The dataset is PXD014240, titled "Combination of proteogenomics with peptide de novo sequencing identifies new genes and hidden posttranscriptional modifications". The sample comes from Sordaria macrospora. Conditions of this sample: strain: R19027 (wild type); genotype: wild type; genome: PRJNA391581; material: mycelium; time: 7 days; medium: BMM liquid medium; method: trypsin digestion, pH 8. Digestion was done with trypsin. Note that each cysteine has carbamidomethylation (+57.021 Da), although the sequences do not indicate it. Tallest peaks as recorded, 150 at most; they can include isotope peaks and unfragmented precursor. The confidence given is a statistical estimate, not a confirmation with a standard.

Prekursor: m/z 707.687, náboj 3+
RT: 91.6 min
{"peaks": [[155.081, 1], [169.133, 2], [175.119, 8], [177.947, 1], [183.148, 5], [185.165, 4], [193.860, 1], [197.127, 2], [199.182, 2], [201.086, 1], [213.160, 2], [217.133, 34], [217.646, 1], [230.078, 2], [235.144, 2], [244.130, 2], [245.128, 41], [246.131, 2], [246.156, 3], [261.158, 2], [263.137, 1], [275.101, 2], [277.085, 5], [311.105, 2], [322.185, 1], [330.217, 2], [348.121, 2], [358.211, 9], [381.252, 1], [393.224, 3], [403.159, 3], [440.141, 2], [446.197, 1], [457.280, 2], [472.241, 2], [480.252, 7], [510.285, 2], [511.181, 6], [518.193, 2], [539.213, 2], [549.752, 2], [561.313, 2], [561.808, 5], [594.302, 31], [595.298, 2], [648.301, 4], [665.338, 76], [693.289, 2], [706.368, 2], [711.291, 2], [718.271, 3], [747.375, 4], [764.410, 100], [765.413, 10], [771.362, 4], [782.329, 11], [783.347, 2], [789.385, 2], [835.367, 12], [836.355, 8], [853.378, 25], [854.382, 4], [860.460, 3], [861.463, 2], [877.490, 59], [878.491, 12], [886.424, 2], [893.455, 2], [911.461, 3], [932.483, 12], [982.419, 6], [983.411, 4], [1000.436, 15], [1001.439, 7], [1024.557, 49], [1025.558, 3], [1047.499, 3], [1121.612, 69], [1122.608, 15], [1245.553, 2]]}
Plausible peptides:
* VYM(ox)EATAAFPFIVANSFAR | 99%
Mods: oxidation on M3
Molecular formula: C99H145N23O27S
Matched intensity: 82%
Backbone bonds with an ion: 15 of 18
Protein match: Deoxyhypusine synthase (SMACR_04154, A0A8S8ZKH6)
Measured neutral mass: 2120.039 Da
Fragment matches: {"175.119": "y1", "185.165": "int(IV-CO)", "201.086": "int(EA)", "213.160": "int(IV)", "235.144": "a2", "244.130": "int(ATA)", "245.128": "b2-H2O", "246.131": "b2-H2O M+1", "246.156": "y2", "261.158": "int(FI)", "263.137": "b2", "277.085": "int(M(ox)E)", "311.105": "int(YM(ox))", "348.121": "int(M(ox)EA)", "358.211": "int(PFI)", "393.224": "y3", "457.280": "int(PFIV)", "480.252": "y4", "539.213": "b4", "561.313": "y10^2+", "594.302": "y5", "648.301": "y6-NH3", "665.338": "y6", "693.289": "b6-H2O", "711.291": "b6", "747.375": "y7-NH3", "764.410": "y7", "765.413": "y7 M+1", "782.329": "b7", "835.367": "b8-H2O", "853.378": "b8", "854.382": "b8 M+1", "860.460": "y8-NH3", "861.463": "y8-NH3 M+1", "877.490": "y8", "878.491": "y8 M+1", "982.419": "b9-H2O", "1000.436": "b9", "1001.439": "b9 M+1", "1024.557": "y9", "1025.558": "y9 M+1", "1121.612": "y10", "1122.608": "y10 M+1"}